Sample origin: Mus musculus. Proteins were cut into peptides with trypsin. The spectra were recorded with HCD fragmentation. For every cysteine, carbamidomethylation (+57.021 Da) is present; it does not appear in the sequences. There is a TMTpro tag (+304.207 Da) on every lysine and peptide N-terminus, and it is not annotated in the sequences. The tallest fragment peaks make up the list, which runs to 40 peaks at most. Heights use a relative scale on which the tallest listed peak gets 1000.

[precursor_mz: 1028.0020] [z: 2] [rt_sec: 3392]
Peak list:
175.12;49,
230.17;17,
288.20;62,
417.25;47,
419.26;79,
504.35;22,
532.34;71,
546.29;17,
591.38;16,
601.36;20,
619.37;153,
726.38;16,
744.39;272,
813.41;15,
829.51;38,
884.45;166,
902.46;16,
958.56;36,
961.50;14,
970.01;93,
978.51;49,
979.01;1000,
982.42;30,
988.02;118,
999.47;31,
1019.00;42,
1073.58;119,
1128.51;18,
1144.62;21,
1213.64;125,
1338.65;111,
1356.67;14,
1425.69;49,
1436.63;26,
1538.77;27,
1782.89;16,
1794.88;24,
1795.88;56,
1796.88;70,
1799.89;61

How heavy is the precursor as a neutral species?
A neutral mass of 2053.989 Da follows from (m/z − 1.00728) × 2.

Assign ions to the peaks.
175.12 = y1 +R, 288.20 = y2 +L, 417.25 = y3 +E, 546.29 = y4 +E, 744.39 = y6 +PT, 982.42 = y8 +AS(ph), 1436.63 = y12, 419.26 = b1 +N, 532.34 = b2 +L, 619.37 = b3 +S, 829.51 = b5 +PI, 958.56 = b6 +E, 1073.58 = b7 +D, 1144.62 = b8 +A, 726.38 = y6-H2O, 813.41 = y7-H3PO4, 884.45 = y8-H3PO4, 999.47 = y9-H3PO4, 1128.51 = y10-H3PO4, 1338.65 = y12-H3PO4, 1425.69 = y13-H3PO4, 1538.77 = y14-H3PO4, 601.36 = b3-H2O, 1213.64 = b9-H3PO4, 504.35 = a2, 591.38 = a3, 979.01 = parent-H3PO4++, 1019.00 = parent-H2O++

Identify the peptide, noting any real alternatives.
NLSPIEDAS(ph)PTEELR, probability 99%

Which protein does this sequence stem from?
Protein bassoon (Bsn, O88737), residues 1106 to 1120 (not unique: other genes encoding it, 1).

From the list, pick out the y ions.
y1, y2, y3, y4, y6, y8 and y12.

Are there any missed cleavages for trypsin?
Missed cleavages: none.